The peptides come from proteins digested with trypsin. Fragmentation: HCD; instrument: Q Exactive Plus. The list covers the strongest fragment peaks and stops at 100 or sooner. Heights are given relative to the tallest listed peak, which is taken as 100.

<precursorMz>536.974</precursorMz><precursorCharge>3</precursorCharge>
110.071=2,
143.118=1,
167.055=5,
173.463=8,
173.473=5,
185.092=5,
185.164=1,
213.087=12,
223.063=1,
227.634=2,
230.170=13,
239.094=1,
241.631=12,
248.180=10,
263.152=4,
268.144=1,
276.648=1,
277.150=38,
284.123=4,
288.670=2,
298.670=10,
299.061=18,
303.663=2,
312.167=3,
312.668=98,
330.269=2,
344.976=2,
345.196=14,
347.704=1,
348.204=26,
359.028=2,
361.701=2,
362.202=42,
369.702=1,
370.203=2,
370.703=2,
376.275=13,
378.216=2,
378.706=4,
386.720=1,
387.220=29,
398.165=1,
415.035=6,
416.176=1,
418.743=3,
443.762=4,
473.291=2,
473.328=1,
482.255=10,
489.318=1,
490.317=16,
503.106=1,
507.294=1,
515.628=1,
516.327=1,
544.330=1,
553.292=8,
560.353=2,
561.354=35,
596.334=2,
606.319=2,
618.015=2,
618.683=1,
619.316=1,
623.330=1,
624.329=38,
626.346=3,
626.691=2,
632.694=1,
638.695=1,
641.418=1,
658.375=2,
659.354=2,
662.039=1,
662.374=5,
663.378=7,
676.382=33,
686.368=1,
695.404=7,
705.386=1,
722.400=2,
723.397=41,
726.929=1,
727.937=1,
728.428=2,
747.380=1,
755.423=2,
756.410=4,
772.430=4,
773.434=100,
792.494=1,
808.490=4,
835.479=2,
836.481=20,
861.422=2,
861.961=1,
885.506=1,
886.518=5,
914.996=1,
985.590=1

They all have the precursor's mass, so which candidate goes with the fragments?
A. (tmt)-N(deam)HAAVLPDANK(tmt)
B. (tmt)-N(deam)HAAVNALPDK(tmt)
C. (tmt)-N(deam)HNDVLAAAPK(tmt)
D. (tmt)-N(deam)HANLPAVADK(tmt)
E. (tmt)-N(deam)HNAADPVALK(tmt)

Choice A, (tmt)-N(deam)HAAVLPDANK(tmt). A count of matched b and y ions gives 20 for A, 13 for B, 5 for C, 6 for D and 4 for E.

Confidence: 99%
Annotation: [(773.434, "y5"), (312.668, "b4++"), (362.202, "b5++"), (723.397, "b5"), (624.329, "b4"), (277.150, "b3++"), (561.354, "y3"), (676.382, "y4"), (387.220, "y5++"), (836.481, "b6"), (490.317, "y2"), (345.196, "b1"), (376.275, "y1"), (230.170, "cleaved tag"), (213.087, "int(PD)"), (241.631, "b2++"), (482.255, "b2"), (553.292, "b3"), (695.404, "a5"), (185.092, "int(PD-CO)"), (886.518, "y6"), (443.762, "y6++"), (284.123, "int(PDA)"), (756.410, "y5-NH3"), (378.706, "y5-NH3++"), (808.490, "a6"), (418.743, "b6++"), (596.334, "a4"), (110.071, "immonium H"), (378.216, "y5-H2O++"), (303.663, "b4-H2O++"), (473.291, "y2-NH3"), (658.375, "y4-H2O"), (755.423, "y5-H2O"), (606.319, "b4-H2O"), (659.354, "y4-NH3"), (544.330, "y3-NH3"), (985.590, "y7"), (705.386, "b5-H2O"), (268.144, "b3-H2O++"), (398.165, "int(PDAN)")]